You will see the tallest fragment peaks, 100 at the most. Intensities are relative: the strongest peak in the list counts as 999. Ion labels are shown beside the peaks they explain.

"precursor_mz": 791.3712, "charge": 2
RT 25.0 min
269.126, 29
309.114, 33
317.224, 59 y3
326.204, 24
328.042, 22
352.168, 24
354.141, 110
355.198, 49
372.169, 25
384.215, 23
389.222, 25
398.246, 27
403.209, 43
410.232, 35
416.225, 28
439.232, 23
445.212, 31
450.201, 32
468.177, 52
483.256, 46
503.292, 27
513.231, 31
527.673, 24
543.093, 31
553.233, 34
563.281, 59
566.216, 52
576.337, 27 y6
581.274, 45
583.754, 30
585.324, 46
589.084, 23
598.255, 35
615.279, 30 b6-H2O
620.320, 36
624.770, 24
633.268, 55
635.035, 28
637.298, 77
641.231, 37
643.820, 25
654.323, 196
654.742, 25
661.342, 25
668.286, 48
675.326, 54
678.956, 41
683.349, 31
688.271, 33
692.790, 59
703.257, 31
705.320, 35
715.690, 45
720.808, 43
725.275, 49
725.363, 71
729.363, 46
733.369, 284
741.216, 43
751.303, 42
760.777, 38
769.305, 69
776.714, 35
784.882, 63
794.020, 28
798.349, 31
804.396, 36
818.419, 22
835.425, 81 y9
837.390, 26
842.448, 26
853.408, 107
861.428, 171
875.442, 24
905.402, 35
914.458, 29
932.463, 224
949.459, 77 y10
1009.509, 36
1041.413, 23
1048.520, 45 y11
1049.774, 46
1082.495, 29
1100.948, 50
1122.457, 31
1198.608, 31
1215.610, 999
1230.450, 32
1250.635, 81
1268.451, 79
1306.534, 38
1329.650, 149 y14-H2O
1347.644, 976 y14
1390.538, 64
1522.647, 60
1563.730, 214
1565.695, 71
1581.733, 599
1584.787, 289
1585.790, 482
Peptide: FSPDSVNGSDSTAGLK
Probability correct: 0.90
Modifications: none | Chemical formula: C66H104N18O27 | Calculated monoisotopic mass: 1580.7318 Da | Error: -2.5 ppm | Explained intensity: 17% | Bond coverage: 6 of 15 | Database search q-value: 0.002

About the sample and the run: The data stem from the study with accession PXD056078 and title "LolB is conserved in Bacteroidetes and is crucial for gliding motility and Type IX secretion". The origin of the sample is Flavobacterium johnsoniae. Peptides were generated by digestion with trypsin. Analysis was carried out on timsTOF Pro.